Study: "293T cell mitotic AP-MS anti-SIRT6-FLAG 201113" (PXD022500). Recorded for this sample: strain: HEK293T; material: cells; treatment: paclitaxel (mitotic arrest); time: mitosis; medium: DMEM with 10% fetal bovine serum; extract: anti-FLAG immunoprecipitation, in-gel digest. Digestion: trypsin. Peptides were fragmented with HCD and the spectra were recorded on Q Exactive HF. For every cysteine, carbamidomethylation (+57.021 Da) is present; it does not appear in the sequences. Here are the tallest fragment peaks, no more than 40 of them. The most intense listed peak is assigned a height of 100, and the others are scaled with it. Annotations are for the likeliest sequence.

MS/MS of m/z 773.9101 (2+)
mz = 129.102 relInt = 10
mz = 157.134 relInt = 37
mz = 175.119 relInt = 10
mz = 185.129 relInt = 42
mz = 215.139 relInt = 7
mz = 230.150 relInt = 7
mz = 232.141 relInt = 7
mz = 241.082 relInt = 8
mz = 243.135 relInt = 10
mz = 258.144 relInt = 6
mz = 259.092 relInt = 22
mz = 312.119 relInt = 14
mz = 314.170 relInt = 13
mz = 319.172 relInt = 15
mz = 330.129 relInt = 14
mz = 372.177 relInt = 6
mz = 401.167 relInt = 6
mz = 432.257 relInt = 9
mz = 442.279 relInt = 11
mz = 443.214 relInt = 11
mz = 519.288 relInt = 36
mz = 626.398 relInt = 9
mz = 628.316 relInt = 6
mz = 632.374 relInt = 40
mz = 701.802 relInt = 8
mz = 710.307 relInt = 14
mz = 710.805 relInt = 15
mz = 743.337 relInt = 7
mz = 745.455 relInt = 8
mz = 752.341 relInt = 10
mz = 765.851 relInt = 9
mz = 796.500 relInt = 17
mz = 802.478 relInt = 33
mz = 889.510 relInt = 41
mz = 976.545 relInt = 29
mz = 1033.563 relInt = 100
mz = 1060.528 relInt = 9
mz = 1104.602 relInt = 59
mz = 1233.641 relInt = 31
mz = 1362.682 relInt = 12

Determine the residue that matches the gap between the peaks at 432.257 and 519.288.
The gap equals 87.031 and corresponds to serine (S), which has a residue mass of 87.032.

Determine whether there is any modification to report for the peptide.
No, none to report.

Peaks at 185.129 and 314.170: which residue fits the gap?
A residue mass of 129.043, that of glutamate (E), matches the observed gap of 129.041.

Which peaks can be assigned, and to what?
a2 at 157.13; y1 at 175.12; b2 at 185.13; int. LE-CO at 215.14; y2 at 232.14; int. EE-H2O at 241.08; int. LE at 243.14; int. SGI at 258.14; int. EE at 259.09; int. EEA-H2O at 312.12; b3 at 314.17; y3 at 319.17; int. EEA at 330.13; int. LEE at 372.18; y4 at 432.26; b4 at 443.21; y5 at 519.29; y6 at 632.37; y7 at 745.46; y8 at 802.48; y9 at 889.51; y10 at 976.55; y11 at 1033.56; y12 at 1104.60; y13 at 1233.64; y14 at 1362.68

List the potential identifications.
ALEEAGSSGILSLSGR, probability 99%

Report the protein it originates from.
Leucine-rich repeat and calponin homology domain-containing protein 2 (LRCH2, Q5VUJ6), residues 83 to 98.

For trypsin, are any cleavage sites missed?
Missed cleavages: none.

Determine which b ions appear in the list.
b2, b3 and b4.